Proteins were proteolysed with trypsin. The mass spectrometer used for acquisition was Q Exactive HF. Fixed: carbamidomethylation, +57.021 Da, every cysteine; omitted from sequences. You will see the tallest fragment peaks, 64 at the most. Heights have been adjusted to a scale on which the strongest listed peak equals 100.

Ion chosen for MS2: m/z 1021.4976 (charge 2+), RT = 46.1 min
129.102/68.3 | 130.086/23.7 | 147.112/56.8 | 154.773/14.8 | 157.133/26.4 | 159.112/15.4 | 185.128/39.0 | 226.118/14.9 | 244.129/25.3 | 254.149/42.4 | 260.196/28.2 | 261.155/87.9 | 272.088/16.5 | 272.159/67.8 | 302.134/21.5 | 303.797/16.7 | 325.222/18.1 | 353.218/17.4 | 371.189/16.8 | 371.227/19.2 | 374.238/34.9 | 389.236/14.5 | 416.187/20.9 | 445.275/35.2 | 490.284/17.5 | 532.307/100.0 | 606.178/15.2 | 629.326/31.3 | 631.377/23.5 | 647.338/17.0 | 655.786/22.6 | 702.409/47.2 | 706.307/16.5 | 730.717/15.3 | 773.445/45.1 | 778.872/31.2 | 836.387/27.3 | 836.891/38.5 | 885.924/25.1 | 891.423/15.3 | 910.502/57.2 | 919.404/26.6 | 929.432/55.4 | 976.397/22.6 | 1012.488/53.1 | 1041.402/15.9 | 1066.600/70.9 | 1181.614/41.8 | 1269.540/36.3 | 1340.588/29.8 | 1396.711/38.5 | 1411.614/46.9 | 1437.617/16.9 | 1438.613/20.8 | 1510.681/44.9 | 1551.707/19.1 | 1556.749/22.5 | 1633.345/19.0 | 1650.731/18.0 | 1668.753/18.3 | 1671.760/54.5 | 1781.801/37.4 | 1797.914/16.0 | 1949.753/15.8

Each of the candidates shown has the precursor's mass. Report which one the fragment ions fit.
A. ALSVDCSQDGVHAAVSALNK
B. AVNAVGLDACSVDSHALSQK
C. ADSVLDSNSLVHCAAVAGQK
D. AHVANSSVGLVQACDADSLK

A
b and y ions matched in the spectrum: 29 for A, 1 for B, 3 for C and 2 for D.

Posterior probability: 99%
Matched peaks:
147.11	y1
261.16	y2
374.24	y3
445.28	y4
532.31	y5
631.38	y6
702.41	y7
773.45	y8
910.50	y9
1066.60	y11
1181.61	y12
1396.71	y14
1556.75	y15
778.87	y15(2+)
1671.76	y16
836.39	y16(2+)
885.92	y17(2+)
929.43	y18(2+)
185.13	b2
272.16	b3
371.23	b4
976.40	b9
1269.54	b12
1340.59	b13
1411.61	b14
706.31	b14(2+)
1510.68	b15
1668.75	b17
891.42	b18(2+)
129.10	y1-H2O
130.09	y1-NH3
244.13	y2-NH3
254.15	b3-H2O
353.22	b4-H2O
1650.73	b17-H2O
157.13	a2
1012.49	p-H2O(2+)
302.13	internal SVD
836.89	y16(2+) 13C